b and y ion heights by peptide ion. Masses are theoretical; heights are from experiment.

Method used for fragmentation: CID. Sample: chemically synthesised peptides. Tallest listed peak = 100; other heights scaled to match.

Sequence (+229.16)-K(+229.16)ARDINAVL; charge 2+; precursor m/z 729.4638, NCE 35
416.250 2 y4
465.300 48 b4(2+)
521.842 3 b5(2+)
578.864 22 b6(2+)
587.428 6 b1
614.382 73 b7(2+)
658.465 2 b2
663.917 100 b8(2+)
800.462 1 y7
814.566 1 b3
871.500 5 y8
929.593 5 b4
1042.677 1 b5
1227.757 2 b7

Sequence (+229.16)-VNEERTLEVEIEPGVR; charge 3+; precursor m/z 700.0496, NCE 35
329.239 3 b1
428.262 51 y4
429.238 13 b5(2+)
443.282 4 b2
479.761 2 b6(2+)
514.275 2 y9(2+)
557.304 4 y5
570.817 2 y10(2+)
572.324 22 b3
600.825 20 b8(2+)
621.340 3 y11(2+)
650.359 12 b9(2+)
670.388 15 y6
714.880 11 b10(2+)
763.912 45 y13(2+)
771.422 26 b11(2+)
799.431 10 y7
828.434 9 y14(2+)
835.944 100 b12(2+)
857.468 2 b5
884.470 3 b13(2+)
885.455 9 y15(2+)
898.499 13 y8
912.981 18 b14(2+)
962.515 21 b15(2+)
1027.542 3 y9
1071.600 3 b7
1140.626 2 y10
1241.674 4 y11

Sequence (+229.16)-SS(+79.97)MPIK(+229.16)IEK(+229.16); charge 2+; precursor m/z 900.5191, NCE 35
317.202 7 b1
376.276 36 y1
484.201 10 b2
488.334 2 y4(2+)
505.318 17 y2
544.876 43 y5(2+)
591.822 4 b6(2+)
593.402 20 y6(2+)
615.241 5 b3
618.402 24 y3
648.364 2 b7(2+)
658.922 34 y7(2+)
712.294 33 b4
712.885 9 b8(2+)
742.422 6 y8(2+)
825.378 13 b5
975.660 22 y4
1088.744 3 y5
1182.636 10 b6
1185.797 100 y6
1295.720 12 b7
1316.838 68 y7
1424.762 14 b8
1483.836 2 y8

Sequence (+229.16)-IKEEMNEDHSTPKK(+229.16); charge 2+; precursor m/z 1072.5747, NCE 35
343.254 7 b1
376.276 32 y1
471.349 2 b2
504.371 4 y2
521.298 2 y7(2+)
552.284 1 b7(2+)
585.819 2 y8(2+)
600.392 6 b3
601.423 27 y3
609.797 2 b8(2+)
642.841 4 y9(2+)
678.327 3 b9(2+)
702.471 12 y4
708.361 3 y10(2+)
729.434 5 b4
772.367 10 b11(2+)
789.503 5 y5
820.893 5 b12(2+)
837.404 4 y12(2+)
860.475 7 b5
884.940 96 b13(2+)
901.451 9 y13(2+)
926.562 11 y6
974.518 100 b6
1041.589 45 y7
1103.560 6 b7
1170.632 6 y8
1218.587 4 b8
1284.675 6 y9
1355.646 4 b9
1415.715 3 y10
1442.678 5 b10
1543.726 5 b11
1544.758 2 y11
1768.874 5 b13
1801.895 2 y13

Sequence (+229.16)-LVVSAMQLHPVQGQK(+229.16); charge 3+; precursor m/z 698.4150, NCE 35
343.254 5 b1
345.211 1 y4(2+)
376.276 8 y1
442.323 5 b2
443.271 15 y6(2+)
504.334 4 y2
511.801 6 y7(2+)
541.391 7 b3
561.356 18 y3
568.343 2 y8(2+)
604.855 22 b9(2+)
628.423 7 b4
632.372 2 y9(2+)
653.381 5 b10(2+)
699.460 4 b5
702.915 4 b11(2+)
733.411 2 y11(2+)
766.945 13 b12(2+)
776.927 2 y12(2+)
788.483 8 y5
795.455 3 b13(2+)
826.461 6 y13(2+)
830.501 7 b6
859.485 2 b14(2+)
875.995 9 y14(2+)
885.536 100 y6
958.559 25 b7
1022.594 5 y7
1071.643 40 b8
1135.678 1 y8
1208.702 6 b9

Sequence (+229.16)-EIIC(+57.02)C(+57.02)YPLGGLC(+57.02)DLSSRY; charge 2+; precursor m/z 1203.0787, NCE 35
359.213 6 b1
425.214 1 y3
472.297 14 b2
512.246 3 y4
585.381 12 b3
625.330 19 y5
740.357 3 y6
745.412 7 b4
750.861 2 y13(2+)
900.388 6 y7
905.442 15 b5
1013.472 4 y8
1023.976 5 y17(2+)
1068.506 26 b6
1070.494 10 y9
1112.542 15 b17(2+)
1127.515 14 y10
1165.558 100 b7
1240.599 3 y11
1278.642 12 b8
1335.664 6 b9
1337.652 45 y12
1392.685 4 b10
1500.715 14 y13
1505.769 6 b11
1660.746 8 y14
1665.800 3 b12
1780.827 24 b13
1820.776 17 y15
1893.911 3 b14
1933.860 12 y16
1980.943 2 b15

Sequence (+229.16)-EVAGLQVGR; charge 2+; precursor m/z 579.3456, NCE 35
175.119 10 y1
230.137 32 y4(2+)
232.140 4 y2
315.190 2 y6(2+)
331.209 37 y3
350.709 10 y7(2+)
359.213 73 b1
458.281 46 b2
459.267 15 y4
529.318 38 b3
572.352 5 y5
586.340 64 b4
629.373 39 y6
699.424 55 b5
700.410 86 y7
799.478 100 y8
827.482 88 b6
926.551 29 b7
983.572 31 b8

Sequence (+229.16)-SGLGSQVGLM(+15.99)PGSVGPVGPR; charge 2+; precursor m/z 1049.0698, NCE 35
317.202 2 b1
329.193 4 y3
374.224 3 b2
487.308 12 b3
525.314 5 y5
544.329 10 b4
582.336 27 y6
631.361 11 b5
681.404 7 y7
759.420 35 b6
768.436 6 y8
825.458 4 y9
858.488 56 b7
862.462 4 y18(2+)
890.972 3 y19(2+)
915.510 16 b8
922.510 100 y10
1028.594 45 b9
1069.546 10 y11
1175.629 79 b10
1182.630 3 y12
1239.651 37 y13
1329.703 3 b12
1338.720 14 y14
1416.735 2 b13
1466.778 4 y15
1515.804 10 b14
1553.810 5 y16
1572.825 4 b15
1610.832 7 y17
1723.916 2 y18
1768.947 4 b17
1780.937 2 y19

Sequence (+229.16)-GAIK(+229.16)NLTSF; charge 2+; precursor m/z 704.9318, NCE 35
253.118 2 y2
287.192 3 b1
358.229 9 b2
414.789 8 b4(2+)
471.313 8 b3
471.810 37 b5(2+)
528.352 50 b6(2+)
578.876 71 b7(2+)
622.392 100 b8(2+)
828.571 4 b4
938.551 13 y6
942.614 4 b5
1051.635 7 y7
1055.698 3 b6
1122.672 3 y8